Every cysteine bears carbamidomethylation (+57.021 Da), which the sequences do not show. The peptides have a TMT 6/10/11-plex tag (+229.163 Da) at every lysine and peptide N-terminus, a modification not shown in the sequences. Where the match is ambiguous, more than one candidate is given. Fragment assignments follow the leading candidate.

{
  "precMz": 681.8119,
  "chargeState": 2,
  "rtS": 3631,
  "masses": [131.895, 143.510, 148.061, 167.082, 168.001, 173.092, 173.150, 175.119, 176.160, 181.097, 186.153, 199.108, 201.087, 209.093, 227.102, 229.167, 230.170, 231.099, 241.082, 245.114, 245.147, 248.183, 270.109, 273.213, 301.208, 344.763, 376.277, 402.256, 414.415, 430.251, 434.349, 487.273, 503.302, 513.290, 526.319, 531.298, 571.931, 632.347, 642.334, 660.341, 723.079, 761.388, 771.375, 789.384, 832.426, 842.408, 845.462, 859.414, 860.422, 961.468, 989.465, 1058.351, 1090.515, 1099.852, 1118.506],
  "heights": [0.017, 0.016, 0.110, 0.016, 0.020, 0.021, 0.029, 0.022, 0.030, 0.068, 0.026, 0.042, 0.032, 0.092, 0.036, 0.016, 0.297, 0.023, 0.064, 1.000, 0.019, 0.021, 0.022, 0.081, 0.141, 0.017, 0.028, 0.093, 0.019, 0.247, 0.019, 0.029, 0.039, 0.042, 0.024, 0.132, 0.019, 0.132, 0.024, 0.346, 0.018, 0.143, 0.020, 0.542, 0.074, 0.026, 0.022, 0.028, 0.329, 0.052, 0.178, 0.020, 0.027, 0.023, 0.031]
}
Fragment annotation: 148.061 y1 | 173.092 EA-CO internal | 201.087 EA internal | 227.102 y2-H2O | 230.170 tag ion | 231.099 ET internal | 245.114 y2 | 273.213 a1 | 301.208 b1 | 402.256 a2 | 430.251 b2 | 503.302 a3 | 513.290 b3-H2O | 531.298 b3 | 632.347 a4 | 642.334 b4-H2O | 660.341 b4 | 761.388 a5 | 771.375 b5-H2O | 789.384 b5 | 832.426 a6 | 842.408 b6-H2O | 860.422 b6 | 961.468 a7 | 989.465 b7 | 1090.515 a8 | 1118.506 b8
Potential peptides:
1) AETEEAEEPE	firm
Mods: only the fixed ones | Calculated mass: 1361.6037 Da | Intensity explained: 84% | Protein: Microtubule-associated protein 1B (Map1b, P14873) | Residues: 943-952 | Species: Mus musculus | Specificity: one end was not made by the enzyme | Order taken from the database: none

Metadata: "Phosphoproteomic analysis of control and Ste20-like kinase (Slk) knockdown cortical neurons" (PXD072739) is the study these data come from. Organism(s): Mus musculus. The sample: material: cultured cortical neurons; time: 14-15 days in vitro; medium: Basal Medium Eagle with B-27, FBS, glucose, L-glutamine; extract: phosphopeptide enrichment; mixed conditions: control vector (channels 126-128C) and Slk knockdown shRNA (channels 129N-131). The digest was prepared with trypsin. The mass spectrometer used was Q Exactive, with HCD as the fragmentation method.